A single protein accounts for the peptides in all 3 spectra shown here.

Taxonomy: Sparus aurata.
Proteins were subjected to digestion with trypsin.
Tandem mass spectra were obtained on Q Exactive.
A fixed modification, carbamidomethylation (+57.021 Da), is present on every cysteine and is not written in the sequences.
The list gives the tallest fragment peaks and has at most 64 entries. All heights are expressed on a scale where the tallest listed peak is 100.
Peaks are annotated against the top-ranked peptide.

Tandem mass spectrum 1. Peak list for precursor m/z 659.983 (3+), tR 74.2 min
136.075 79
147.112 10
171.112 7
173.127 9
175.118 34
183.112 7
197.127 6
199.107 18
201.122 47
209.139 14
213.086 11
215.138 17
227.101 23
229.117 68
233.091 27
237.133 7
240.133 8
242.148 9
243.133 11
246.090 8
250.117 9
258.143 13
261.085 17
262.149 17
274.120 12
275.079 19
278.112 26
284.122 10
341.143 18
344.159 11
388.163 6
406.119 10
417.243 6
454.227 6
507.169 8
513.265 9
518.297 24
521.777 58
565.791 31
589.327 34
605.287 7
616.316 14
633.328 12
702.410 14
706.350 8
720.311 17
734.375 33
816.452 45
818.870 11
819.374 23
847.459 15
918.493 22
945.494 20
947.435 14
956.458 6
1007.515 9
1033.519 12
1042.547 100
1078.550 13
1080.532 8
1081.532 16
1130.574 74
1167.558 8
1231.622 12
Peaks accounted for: 175.118 = y1; 518.297 = y4; 633.328 = y5; 734.375 = y6; 847.459 = y7; 918.493 = y8; 1033.519 = y9; 1130.574 = y10; 565.791 = y10^2; 1231.622 = y11; 616.316 = y11^2; 818.870 = y14^2; 229.117 = b2; 201.122 = a2; 284.122 = PDA internal; 388.163 = ICN internal; 406.119 = CNM internal; 507.169 = CNMT internal
Putative IDs:
1) VEICNMTPDALTDNTKR | 0.99

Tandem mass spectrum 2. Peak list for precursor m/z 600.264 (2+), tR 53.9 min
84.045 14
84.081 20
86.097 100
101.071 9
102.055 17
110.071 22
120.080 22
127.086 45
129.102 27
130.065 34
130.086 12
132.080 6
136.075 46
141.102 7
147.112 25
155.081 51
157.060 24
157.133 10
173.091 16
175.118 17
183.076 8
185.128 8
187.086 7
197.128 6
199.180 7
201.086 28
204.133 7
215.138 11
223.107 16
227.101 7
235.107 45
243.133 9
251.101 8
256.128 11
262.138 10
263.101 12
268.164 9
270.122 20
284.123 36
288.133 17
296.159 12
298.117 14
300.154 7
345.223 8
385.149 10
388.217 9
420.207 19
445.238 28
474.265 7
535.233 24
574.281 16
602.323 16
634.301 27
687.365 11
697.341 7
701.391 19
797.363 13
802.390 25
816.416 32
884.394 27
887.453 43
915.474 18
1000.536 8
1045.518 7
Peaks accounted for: 147.112 = y1; 262.138 = y2; 420.207 = y4; 535.233 = y5; 634.301 = y6; 797.363 = y7; 884.394 = y8; 129.102 = y1-H2O; 130.086 = y1-NH3; 298.117 = b2-H2O; 385.149 = b3-H2O; 102.055 = a1; 288.133 = a2; 84.045 = imm(E-H2O); 84.081 = imm(K-NH3); 136.075 = imm(Y)
Putative IDs:
1) EWSYVDSADK | 0.99
Probable co-eluting peptide: GPEIDIEGPSGK, 2+, precursor 599.80. Ions: 155.081 = b2; 204.133 = y2; 284.123 = b3; 388.217 = y4; 445.238 = y5; 574.281 = y6; 687.365 = y7; 802.390 = y8; 915.474 = y9

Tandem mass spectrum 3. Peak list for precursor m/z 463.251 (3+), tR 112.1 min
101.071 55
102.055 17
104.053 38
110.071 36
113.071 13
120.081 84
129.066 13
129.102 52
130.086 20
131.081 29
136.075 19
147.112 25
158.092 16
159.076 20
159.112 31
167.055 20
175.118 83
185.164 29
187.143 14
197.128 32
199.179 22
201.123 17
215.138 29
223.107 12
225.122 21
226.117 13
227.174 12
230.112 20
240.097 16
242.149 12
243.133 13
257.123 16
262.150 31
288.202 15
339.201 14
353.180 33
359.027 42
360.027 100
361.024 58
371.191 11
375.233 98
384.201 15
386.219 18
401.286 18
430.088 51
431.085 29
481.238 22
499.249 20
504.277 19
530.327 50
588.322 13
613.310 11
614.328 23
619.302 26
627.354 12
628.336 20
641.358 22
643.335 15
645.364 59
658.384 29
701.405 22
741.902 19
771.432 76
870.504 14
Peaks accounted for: 175.118 = y1; 262.150 = y2; 375.233 = y3; 645.364 = y6; 243.133 = b2; 371.191 = b3; 499.249 = b4; 158.092 = y1-NH3; 627.354 = y6-H2O; 628.336 = y6-NH3; 225.122 = b2-H2O; 353.180 = b3-H2O; 481.238 = b4-H2O; 102.055 = a1; 215.138 = a2; 101.071 = imm(Q); 104.053 = imm(M)
Putative IDs:
1) ELQQMLNGVLSR | 0.99

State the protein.
Calpain 9 (CAPN9, A0A671TLG5).

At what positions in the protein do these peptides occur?
EWSYVDSADK (291-300), VEICNMTPDALTDNTKR (326-342), ELQQMLNGVLSR (536-547).

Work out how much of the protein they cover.
The peptides include 39 of the 685 residues of the protein (6%).